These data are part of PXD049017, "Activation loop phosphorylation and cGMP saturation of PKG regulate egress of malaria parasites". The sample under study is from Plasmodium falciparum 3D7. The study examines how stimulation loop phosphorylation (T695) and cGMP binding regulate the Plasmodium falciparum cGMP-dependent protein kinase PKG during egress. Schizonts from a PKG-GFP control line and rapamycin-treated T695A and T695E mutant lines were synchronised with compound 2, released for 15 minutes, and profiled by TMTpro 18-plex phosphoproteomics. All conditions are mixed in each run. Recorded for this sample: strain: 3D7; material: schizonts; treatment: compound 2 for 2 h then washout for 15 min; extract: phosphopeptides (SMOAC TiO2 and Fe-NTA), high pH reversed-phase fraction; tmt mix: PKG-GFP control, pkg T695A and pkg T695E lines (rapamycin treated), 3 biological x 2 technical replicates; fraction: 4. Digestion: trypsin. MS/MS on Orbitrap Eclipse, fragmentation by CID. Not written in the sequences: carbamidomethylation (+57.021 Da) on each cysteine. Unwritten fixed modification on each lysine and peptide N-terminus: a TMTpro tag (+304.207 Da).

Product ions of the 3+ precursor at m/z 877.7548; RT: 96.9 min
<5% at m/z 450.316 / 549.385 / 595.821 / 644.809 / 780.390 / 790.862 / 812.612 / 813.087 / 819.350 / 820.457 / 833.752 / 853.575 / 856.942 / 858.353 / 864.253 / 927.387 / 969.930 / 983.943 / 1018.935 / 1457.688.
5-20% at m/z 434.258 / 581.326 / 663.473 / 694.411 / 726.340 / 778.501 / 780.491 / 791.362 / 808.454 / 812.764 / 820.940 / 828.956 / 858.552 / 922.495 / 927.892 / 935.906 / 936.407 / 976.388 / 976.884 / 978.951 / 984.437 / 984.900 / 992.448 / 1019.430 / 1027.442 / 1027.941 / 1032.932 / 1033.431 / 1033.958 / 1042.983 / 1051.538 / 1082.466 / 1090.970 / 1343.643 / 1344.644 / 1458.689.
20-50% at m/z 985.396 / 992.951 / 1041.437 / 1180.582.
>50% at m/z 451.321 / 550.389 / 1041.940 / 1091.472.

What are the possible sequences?
EFINNEEYNS[Phospho]DNDIVK
Match probability: 0.99

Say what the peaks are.
451.321 → y(1)
550.389 → y(2)
663.473 → y(3)
778.501 → y(4)
644.809 → y(8)++
726.340 → y(9)++
790.862 → y(10)++
434.258 → b(1)
581.326 → b(2)
694.411 → b(3)
808.454 → b(4)
922.495 → b(5)
1051.538 → b(6)
1180.582 → b(7)
1343.643 → b(8)
1457.688 → b(9)
595.821 → y(8)-H3PO4++
791.362 → y(10)++ M+1
1344.644 → b(8) M+1